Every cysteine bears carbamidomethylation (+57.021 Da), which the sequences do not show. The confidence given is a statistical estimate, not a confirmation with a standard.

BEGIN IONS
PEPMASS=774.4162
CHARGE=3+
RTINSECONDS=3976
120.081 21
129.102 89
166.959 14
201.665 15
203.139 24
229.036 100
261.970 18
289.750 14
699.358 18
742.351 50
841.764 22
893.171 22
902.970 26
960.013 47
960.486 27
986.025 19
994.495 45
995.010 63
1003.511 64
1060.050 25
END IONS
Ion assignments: 203.139 (y2), 902.970 (b16 2+), 960.013 (b17 2+), 1003.511 (b18 2+), 1060.050 (b19 2+), 994.495 (b18-H2O 2+), 995.010 (b18-NH3 2+)
Candidate sequences:
1) KPKGTIEYTVESRDSLNSIAL, possible

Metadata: Sample source (organism): Homo sapiens. The sample: material: frontal cortex; clinical group: Alzheimer's disease. Digestion was done with Lys-N. Fragment spectra were generated by HCD and measured on Orbitrap Eclipse.